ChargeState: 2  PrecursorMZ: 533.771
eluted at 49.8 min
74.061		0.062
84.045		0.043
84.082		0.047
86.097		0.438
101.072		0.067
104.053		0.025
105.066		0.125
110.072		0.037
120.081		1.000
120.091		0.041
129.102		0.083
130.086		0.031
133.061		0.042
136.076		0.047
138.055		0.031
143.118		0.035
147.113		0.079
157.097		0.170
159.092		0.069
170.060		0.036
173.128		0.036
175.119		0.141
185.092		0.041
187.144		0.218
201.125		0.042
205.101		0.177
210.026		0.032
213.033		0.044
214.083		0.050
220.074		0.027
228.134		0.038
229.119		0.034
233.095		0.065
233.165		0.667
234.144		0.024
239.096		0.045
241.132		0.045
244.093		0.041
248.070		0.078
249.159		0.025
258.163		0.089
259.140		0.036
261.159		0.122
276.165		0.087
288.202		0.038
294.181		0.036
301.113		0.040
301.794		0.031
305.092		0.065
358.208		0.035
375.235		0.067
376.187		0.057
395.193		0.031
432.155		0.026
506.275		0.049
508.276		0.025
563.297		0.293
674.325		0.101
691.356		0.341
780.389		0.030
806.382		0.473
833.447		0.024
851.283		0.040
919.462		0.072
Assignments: [(175.119, "y1"), (276.165, "y2"), (375.235, "y3"), (506.275, "y4"), (563.297, "y5"), (691.356, "y6"), (806.382, "y7"), (919.462, "y8"), (261.159, "b2"), (376.187, "b3"), (259.140, "y2-NH3"), (358.208, "y3-NH3"), (674.325, "y6-NH3"), (233.165, "a2"), (173.128, "int VT-CO"), (201.125, "int VT"), (229.119, "int LD"), (244.093, "int DQ"), (301.113, "int DQG"), (432.155, "int DQGM"), (74.061, "T immonium"), (84.045, "Q-NH3 immonium"), (86.097, "L/I immonium"), (101.072, "Q immonium"), (104.053, "M immonium"), (120.081, "F immonium")]
Top candidate: FLDQGMVTR
Conf.: 0.99
Theoretical neutral mass: 1065.5277 Da | Share of listed intensity explained: 67% | Bond coverage: 8 of 8 | Protein's organism: Mus musculus | Precursor neutral mass: 1065.527 Da | Specificity: one end was not made by the enzyme | Order not fixed by the main ion series: none

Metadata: Organisms in this study: Bos taurus and Mus musculus. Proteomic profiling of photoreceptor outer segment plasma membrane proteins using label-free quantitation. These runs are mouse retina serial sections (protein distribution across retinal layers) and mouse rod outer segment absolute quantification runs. Sample conditions: material: retina serial section; section number: 3. Proteolysis was carried out with trypsin. How were the spectra acquired? On Q Exactive HF, using HCD.